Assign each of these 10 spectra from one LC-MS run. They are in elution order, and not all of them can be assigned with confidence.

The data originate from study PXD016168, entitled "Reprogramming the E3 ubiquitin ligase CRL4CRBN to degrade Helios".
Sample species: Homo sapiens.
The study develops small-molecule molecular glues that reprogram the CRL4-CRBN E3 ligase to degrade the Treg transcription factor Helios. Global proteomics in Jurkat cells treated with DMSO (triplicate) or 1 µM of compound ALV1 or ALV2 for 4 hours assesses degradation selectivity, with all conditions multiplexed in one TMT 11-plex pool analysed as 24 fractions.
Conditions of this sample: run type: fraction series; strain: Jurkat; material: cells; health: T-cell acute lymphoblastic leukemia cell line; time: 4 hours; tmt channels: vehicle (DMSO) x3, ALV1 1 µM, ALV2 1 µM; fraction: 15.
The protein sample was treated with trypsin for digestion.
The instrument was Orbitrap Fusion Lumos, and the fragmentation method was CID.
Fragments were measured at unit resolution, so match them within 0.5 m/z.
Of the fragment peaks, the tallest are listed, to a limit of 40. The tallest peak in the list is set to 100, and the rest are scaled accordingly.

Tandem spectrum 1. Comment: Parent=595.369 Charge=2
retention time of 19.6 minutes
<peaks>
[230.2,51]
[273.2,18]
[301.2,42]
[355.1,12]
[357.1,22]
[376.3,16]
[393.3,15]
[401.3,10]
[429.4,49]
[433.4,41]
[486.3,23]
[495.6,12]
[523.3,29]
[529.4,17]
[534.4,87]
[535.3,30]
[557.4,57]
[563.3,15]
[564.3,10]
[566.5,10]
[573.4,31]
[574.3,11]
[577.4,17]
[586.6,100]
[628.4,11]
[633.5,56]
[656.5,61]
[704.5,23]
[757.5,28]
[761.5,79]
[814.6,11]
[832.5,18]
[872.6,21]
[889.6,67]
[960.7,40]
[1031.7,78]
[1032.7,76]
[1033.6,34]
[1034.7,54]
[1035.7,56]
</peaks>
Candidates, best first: {"[+229.1629]-AQGAVTGK[+229.1629]": 0.99}
Molecular formula: C46[13C]8H94N12[15N]2O15
Intensity explained: 59%
Precursor neutral mass: 1188.723 Da
Residues the ladder does not order: none
Ion assignments: 273.2 -> a1; 301.2 -> b1; 376.3 -> y1; 401.3 -> a2; 429.4 -> b2; 433.4 -> y2; 486.3 -> b3; 529.4 -> a4; 534.4 -> y3; 535.3 -> y3+i; 557.4 -> b4; 586.6 -> prec-18(2+); 628.4 -> a5; 633.5 -> y4; 656.5 -> b5; 704.5 -> y5; 757.5 -> b6; 761.5 -> y6; 814.6 -> b7; 872.6 -> y7-17; 889.6 -> y7

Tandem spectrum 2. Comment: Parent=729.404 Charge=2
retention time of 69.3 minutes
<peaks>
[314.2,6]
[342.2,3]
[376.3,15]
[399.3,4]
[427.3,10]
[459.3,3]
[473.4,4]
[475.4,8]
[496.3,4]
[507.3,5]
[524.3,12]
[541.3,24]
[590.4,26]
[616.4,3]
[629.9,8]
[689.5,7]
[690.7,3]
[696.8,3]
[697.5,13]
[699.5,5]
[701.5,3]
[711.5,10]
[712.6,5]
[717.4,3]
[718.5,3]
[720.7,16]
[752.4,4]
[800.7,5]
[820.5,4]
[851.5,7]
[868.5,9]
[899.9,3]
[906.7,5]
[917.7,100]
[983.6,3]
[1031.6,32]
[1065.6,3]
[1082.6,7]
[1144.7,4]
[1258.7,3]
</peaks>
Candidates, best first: {"AQNLNPMVDVK[+229.1629]": 0.99}
Molecular formula: C60[13C]4H109N16[15N]O19S
Intensity explained: 80%
Precursor neutral mass: 1456.793 Da
Residues the ladder does not order: A1-Q2
Ion assignments: 314.2 -> b3; 376.3 -> y1; 399.3 -> a4; 427.3 -> b4; 459.3 -> y6(2+); 475.4 -> y2; 524.3 -> b5-17; 541.3 -> b5; 590.4 -> y3; 629.9 -> y9(2+); 689.5 -> y4; 720.7 -> prec-18(2+); 752.4 -> b7-17; 820.5 -> y5; 851.5 -> b8-17; 868.5 -> b8; 917.7 -> y6; 983.6 -> b9; 1031.6 -> y7; 1065.6 -> b10-17; 1082.6 -> b10; 1144.7 -> y8; 1258.7 -> y9

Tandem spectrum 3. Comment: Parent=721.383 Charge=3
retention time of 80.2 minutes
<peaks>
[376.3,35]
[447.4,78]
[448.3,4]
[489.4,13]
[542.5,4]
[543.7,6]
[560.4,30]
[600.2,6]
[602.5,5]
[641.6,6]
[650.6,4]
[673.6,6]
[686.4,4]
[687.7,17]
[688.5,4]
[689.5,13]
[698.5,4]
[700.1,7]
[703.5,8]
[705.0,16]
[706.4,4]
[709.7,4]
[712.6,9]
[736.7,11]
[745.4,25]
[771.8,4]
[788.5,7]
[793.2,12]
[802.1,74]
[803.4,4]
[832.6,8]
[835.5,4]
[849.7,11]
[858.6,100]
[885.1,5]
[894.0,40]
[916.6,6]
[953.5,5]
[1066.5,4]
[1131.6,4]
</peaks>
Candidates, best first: {"[+229.1629]-N[+0.9840]LTEDNSQNQDLIAK[+229.1629]": 0.70, "[+229.1629]-NLTEDNSQN[+0.9840]QDLIAK[+229.1629]": 0.10}
Same sequence; the site is what is uncertain.
Precursor neutral mass: 2161.127 Da
Ion assignments, assuming the first: 376.3 -> y1; 447.4 -> y2; 448.3 -> y2+i; 560.4 -> y3; 673.6 -> y4; 687.7 -> b10(2+); 745.4 -> b11(2+); 788.5 -> y5; 802.1 -> b12(2+); 803.4 -> b5; 849.7 -> b13-18(2+); 858.6 -> b13(2+); 885.1 -> b14-18(2+); 894.0 -> b14(2+); 916.6 -> y6

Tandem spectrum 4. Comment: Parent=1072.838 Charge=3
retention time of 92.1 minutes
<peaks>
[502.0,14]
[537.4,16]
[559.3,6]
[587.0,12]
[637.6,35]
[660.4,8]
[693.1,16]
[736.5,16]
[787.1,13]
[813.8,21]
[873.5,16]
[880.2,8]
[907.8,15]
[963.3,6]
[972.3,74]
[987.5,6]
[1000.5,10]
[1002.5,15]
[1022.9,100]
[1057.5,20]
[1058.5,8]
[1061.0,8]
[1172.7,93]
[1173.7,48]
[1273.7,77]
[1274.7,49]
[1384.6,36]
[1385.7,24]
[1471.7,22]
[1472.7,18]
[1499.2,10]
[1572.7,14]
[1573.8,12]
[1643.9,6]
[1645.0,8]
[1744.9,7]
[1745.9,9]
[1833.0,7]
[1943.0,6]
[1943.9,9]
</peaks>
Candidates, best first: {"[+229.1629]-ANGSWQEAVTPSSVTSPTEGPGSVHSDTSN picked at isotope +1": 0.90}
Molecular formula: C131[13C]4H208N37[15N]O53
Intensity explained: 93%
Precursor neutral mass: 3215.492 Da (M+1 peak)
Residues the ladder does not order: A1-S4, W5-Q6, P11-S12, S13-V14, P17-E19, P21-V24, H25-T28, S29-N30
Ion assignments: 502.0 -> b7(2+); 537.4 -> b8(2+); 559.3 -> b4; 587.0 -> b9(2+); 637.6 -> b10(2+); 660.4 -> y6; 693.1 -> y14(2+); 736.5 -> y15(2+); 787.1 -> y16(2+); 873.5 -> b6; 880.2 -> y18(2+); 907.8 -> b16-18(2+); 972.3 -> y20(2+); 1000.5 -> y10; 1002.5 -> b7; 1022.9 -> y21(2+); 1057.5 -> y11; 1058.5 -> y11+i; 1172.7 -> b9; 1173.7 -> b9+i; 1273.7 -> b10; 1274.7 -> b10+i; 1384.6 -> y14; 1385.7 -> y14+i; 1471.7 -> y15; 1472.7 -> y15+i; 1499.2 -> b28(2+); 1572.7 -> y16; 1573.8 -> y16+i; 1643.9 -> b14; 1744.9 -> b15; 1745.9 -> b15+i; 1943.0 -> y20

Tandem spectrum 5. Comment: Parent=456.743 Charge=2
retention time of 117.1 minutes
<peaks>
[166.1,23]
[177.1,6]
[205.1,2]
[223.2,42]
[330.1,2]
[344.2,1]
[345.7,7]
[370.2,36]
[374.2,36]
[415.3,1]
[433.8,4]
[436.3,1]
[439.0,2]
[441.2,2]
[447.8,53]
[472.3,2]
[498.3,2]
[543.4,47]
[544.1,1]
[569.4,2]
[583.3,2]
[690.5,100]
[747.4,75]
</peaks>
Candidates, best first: {"[+229.1629]-NAGAFGF": 0.99}
Molecular formula: C40[13C]4H62N9[15N]O11
Intensity explained: 86%
Precursor neutral mass: 911.471 Da
Residues the ladder does not order: none
Ion assignments: 166.1 -> y1; 223.2 -> y2; 344.2 -> b1; 370.2 -> y3; 415.3 -> b2; 441.2 -> y4; 447.8 -> prec-18(2+); 472.3 -> b3; 543.4 -> b4; 569.4 -> y6; 690.5 -> b5; 747.4 -> b6

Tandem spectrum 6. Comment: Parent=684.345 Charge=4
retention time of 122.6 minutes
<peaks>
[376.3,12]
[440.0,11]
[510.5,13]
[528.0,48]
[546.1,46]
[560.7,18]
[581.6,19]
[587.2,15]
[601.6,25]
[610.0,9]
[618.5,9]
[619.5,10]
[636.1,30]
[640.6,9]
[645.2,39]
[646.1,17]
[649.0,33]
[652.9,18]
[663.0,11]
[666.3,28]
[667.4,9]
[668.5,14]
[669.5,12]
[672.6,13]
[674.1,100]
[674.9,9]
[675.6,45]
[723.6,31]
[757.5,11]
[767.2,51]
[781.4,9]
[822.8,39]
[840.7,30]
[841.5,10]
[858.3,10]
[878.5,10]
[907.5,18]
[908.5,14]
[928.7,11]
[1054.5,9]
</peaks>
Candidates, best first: {"[+229.1629]-FSADEQFFSVGQAASSSAHSSK[+229.1629] picked at isotope +1": 0.98}
Molecular formula: C114[13C]8H183N29[15N]2O40
Intensity explained: 49%
Precursor neutral mass: 2733.351 Da (M+1 peak)
Residues the ladder does not order: F1-Q6, S15-S21
Ion assignments: 376.3 -> y1; 510.5 -> y8(2+); 546.1 -> y9(2+); 581.6 -> y10(2+); 610.0 -> y16(3+); 645.2 -> y11(2+); 674.1 -> y12(2+); 723.6 -> y13(2+); 767.2 -> y14(2+); 822.8 -> b13(2+); 840.7 -> y15(2+); 858.3 -> b14(2+); 907.5 -> b6; 1054.5 -> b7

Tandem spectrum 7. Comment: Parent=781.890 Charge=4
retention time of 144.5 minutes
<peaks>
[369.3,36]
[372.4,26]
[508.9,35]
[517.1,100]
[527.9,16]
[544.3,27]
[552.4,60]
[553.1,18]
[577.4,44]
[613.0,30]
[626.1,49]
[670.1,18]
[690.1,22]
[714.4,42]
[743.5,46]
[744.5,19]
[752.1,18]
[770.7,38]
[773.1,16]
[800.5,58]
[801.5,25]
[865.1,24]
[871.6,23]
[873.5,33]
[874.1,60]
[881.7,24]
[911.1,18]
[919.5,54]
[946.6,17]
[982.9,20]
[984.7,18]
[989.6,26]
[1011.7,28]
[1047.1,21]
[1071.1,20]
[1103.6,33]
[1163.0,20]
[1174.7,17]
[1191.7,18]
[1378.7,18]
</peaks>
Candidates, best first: {"[+229.1629]-M[+15.9949]LQTQNAAFQPNQYQMLAGPGGYPPR picked at isotope +1": 0.75, "[+229.1629]-M[+15.9949]LQTQNAAFQPN[+0.9840]QYQMLAGPGGYPPR": 0.05}
A deamidated peptide is hard to tell from a heavier isotope of the unmodified one.
Precursor neutral mass: 3123.531 Da (M+1 peak)
Ion assignments, assuming the first: 369.3 -> y3; 372.4 -> y7(2+); 517.1 -> b7(2+); 552.4 -> b8(2+); 626.1 -> b9(2+); 690.1 -> b10(2+); 743.5 -> y7; 744.5 -> y7+i; 800.5 -> y8; 801.5 -> y8+i; 871.6 -> y9; 873.5 -> y16(2+); 984.7 -> y10; 1103.6 -> b8; 1163.0 -> b18(2+)

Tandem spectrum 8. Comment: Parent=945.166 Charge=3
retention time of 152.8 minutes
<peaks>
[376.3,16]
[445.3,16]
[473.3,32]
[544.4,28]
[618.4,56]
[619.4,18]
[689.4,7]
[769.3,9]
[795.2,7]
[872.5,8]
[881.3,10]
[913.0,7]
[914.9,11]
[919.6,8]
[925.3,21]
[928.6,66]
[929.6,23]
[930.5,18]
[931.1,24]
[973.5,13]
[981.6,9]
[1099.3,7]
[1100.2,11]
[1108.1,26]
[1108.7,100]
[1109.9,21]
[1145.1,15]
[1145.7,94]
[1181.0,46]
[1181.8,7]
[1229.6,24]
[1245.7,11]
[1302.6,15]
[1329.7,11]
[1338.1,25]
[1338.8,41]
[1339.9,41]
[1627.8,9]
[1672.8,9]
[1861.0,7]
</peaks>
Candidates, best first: {"[+229.1629]-NEAPC[+57.0215]ATPLIC[+57.0215]SFGRPVDLEK[+229.1629] picked at isotope +1": 0.90}
Molecular formula: C118[13C]8H204N30[15N]2O37S2
Intensity explained: 37%
Precursor neutral mass: 2832.476 Da (M+1 peak)
Residues the ladder does not order: N1-E2, P4-A6, P8-I10, C11-R15, P16-D18, L19-E20
Ion assignments: 376.3 -> y1; 445.3 -> a2; 473.3 -> b2; 544.4 -> b3; 618.4 -> y3; 619.4 -> y3+i; 769.3 -> y11(2+); 872.5 -> b6; 929.6 -> y6; 973.5 -> b7; 1099.3 -> b18-18(2+); 1108.1 -> b18(2+); 1145.1 -> y18(2+); 1181.0 -> y19(2+); 1229.6 -> b20(2+); 1672.8 -> b13-18

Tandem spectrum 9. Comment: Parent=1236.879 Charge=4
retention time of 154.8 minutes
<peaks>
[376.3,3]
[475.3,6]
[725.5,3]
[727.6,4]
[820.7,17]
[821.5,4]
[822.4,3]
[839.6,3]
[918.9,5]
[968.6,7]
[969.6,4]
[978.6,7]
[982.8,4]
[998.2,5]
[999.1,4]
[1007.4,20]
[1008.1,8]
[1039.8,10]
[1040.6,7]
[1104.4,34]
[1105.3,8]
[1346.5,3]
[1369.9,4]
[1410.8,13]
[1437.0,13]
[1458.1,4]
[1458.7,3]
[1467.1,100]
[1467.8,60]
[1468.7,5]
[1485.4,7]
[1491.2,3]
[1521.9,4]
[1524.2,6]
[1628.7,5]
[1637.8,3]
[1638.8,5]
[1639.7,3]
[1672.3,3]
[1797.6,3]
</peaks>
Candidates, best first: {"[+229.1629]-K[+229.1629]QPPGSEEAAGEPVQN[+0.9840]GAPEEEQLPPESSYSLLAENSYVK[+229.1629]": 0.80}
Precursor neutral mass: 4943.487 Da
Ion assignments: 376.3 -> y1; 475.3 -> y2; 725.5 -> y4; 727.6 -> b10(2+); 820.7 -> b12(2+); 839.6 -> y5; 968.6 -> y6; 969.6 -> y6+i; 982.8 -> b15(2+); 1007.4 -> y16(2+); 1039.8 -> y7; 1040.6 -> y7+i; 1104.4 -> b18(2+); 1346.5 -> b22(2+); 1369.9 -> y22(2+); 1437.0 -> b10-17; 1467.1 -> b24(2+); 1491.2 -> y25(2+); 1628.7 -> b27(2+)

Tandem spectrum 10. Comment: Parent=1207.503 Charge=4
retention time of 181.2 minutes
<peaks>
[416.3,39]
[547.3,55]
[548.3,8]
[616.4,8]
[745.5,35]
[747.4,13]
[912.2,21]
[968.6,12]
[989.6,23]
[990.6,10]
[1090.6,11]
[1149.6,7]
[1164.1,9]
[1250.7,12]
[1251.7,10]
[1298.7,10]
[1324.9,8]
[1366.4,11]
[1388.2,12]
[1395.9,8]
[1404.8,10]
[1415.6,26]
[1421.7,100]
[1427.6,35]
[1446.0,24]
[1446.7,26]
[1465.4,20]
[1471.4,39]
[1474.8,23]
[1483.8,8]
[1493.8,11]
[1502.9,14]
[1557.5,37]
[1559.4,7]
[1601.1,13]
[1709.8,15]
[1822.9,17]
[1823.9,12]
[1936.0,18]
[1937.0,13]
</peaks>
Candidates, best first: {"[+229.1629]-SLADEPFTC[+57.0215]QDSELLC[+57.0215]NDC[+57.0215]YC[+57.0215]SAFSSQC[+57.0215]SAC[+57.0215]GETVMPGSR picked at isotope +1": 0.85}
Molecular formula: C192[13C]4H302N53[15N]O74S7
Intensity explained: 63%
Precursor neutral mass: 4825.983 Da (M+1 peak)
Residues the ladder does not order: S1-D4, P6-F7, Q10-D11, S12-E13, N17-Y20, S22-A23, S26-E33, T34-V35, P37-R40
Ion assignments: 416.3 -> y4; 547.3 -> y5; 548.3 -> y5+i; 616.4 -> b4; 745.5 -> b5; 747.4 -> y7; 912.2 -> b14(2+); 968.6 -> b15(2+); 989.6 -> b7; 990.6 -> b7+i; 1090.6 -> b8; 1250.7 -> b9; 1324.9 -> b20(2+); 1366.4 -> y24(2+); 1395.9 -> b21-18(2+); 1404.8 -> b21(2+); 1446.0 -> y25(2+); 1474.8 -> b23-18(2+); 1483.8 -> b23(2+); 1493.8 -> b11; 1502.9 -> y26(2+); 1557.5 -> b24(2+); 1559.4 -> y27(2+); 1601.1 -> b25(2+); 1709.8 -> b13; 1822.9 -> b14; 1823.9 -> b14+i; 1936.0 -> b15; 1937.0 -> b15+i